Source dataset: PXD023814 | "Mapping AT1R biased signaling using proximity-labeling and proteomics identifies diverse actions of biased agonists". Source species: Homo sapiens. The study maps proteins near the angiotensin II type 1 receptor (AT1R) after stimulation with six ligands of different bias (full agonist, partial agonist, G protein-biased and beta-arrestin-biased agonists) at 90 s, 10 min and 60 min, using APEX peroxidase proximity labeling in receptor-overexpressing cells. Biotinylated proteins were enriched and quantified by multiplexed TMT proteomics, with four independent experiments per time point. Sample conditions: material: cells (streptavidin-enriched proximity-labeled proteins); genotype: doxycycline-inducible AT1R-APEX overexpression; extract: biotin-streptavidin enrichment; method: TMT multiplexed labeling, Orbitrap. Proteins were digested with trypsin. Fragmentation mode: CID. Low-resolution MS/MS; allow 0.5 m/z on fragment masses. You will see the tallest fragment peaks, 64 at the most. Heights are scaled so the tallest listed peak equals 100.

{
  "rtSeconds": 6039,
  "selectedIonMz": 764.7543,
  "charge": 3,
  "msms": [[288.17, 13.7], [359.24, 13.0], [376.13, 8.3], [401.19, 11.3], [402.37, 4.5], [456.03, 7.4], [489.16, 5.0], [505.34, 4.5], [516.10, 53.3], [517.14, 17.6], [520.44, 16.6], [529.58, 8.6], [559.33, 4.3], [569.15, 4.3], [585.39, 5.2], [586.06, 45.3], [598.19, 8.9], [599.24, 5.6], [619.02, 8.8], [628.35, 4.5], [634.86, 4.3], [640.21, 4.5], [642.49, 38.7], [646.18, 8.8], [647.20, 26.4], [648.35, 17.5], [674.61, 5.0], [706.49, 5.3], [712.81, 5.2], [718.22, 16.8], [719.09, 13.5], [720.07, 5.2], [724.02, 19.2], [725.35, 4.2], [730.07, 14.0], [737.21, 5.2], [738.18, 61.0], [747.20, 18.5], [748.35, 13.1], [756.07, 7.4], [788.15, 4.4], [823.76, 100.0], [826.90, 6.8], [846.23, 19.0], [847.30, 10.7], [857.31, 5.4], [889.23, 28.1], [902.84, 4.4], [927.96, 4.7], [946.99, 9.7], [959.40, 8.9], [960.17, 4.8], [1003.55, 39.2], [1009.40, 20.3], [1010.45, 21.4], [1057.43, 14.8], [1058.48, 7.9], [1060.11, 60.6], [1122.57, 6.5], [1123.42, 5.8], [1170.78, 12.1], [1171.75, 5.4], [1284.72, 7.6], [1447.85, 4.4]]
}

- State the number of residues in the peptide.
  The peptide is 18 residues long.

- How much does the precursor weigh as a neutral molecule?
  The value is 2291.241 Da, the product of (m/z − 1.00728) and 3.

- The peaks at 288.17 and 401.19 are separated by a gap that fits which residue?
  A difference of 113.02 is observed; it matches leucine or isoleucine (L/I), residue mass 113.08.

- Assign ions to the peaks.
    288.17 y2
  401.19 y3
  516.10 y4
  647.20 y5
  718.22 y6
  846.23 y7
  1009.40 y8
  505.34 y8++
  1122.57 y9
  598.19 b4
  1057.43 b8
  586.06 b9++
  642.49 b10++
  724.02 b11++
  788.15 b12++
  823.76 b13++
  889.23 b14++
  517.14 y4 M+1
  847.30 y7 M+1
  1058.48 b8 M+1
  1123.42 y9 M+1

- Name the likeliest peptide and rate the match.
  (+229.16)-VLGVDQSEILYQAMDIIR, secure, 99%

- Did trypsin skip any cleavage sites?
  None were missed.